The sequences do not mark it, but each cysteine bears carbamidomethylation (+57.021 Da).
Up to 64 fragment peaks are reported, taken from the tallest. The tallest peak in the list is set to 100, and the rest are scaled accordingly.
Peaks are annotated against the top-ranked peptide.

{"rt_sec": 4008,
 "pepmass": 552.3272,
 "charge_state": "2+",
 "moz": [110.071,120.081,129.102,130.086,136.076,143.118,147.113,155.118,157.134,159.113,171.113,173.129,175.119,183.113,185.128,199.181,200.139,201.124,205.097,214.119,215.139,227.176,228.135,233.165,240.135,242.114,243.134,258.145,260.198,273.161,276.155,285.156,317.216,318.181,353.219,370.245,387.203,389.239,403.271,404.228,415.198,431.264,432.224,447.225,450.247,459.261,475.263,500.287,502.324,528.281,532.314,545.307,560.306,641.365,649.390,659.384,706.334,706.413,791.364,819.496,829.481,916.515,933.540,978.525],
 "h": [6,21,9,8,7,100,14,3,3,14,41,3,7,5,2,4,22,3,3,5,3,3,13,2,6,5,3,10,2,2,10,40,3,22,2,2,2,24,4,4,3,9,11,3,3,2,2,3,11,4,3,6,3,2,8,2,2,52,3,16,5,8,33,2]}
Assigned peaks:
  147.11 y1
  276.16 y2
  389.24 y3
  502.32 y4
  649.39 y5
  706.41 y6
  819.50 y7
  933.54 y8
  171.11 b2
  285.16 b3
  129.10 y1-H2O
  130.09 y1-NH3
  258.15 y2-H2O
  916.52 y8-NH3
  143.12 a2
  199.18 internal IL-CO
  200.14 internal NL-CO
  205.10 internal GF
  214.12 internal VN
  215.14 internal LE-CO
  227.18 internal IL
  228.14 internal NL
  243.13 internal LE
  318.18 internal LGF
  431.26 internal LGFI
  432.22 internal NLGF
  120.08 imm. F
Candidate: AVNLGFILEK (very strong, 99%)
Formula: C52H86N12O14
Theoretical neutral mass: 1102.6386 Da
Error: +1.1 ppm
Cleavages seen: 8 of 9
Protein: ATP phosphoribosyltransferase regulatory subunit (hisZ, A0A857DJK5)
Taxon: Dehalobacter restrictus
Observed mass: 1102.640 Da
Cleavage: one end was not made by the enzyme
Order not fixed by the main ion series: A1-V2

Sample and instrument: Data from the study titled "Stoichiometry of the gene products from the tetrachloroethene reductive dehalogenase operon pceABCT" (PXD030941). The sample was prepared from Dehalobacter restrictus. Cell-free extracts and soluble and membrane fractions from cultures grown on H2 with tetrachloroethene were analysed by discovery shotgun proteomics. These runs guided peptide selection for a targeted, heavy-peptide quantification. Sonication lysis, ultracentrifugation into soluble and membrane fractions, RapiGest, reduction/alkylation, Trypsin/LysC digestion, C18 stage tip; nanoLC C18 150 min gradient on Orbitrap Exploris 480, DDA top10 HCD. Proteins were cut into peptides with trypsin. Fragmentation was carried out by HCD, with Orbitrap Exploris 480 as the instrument.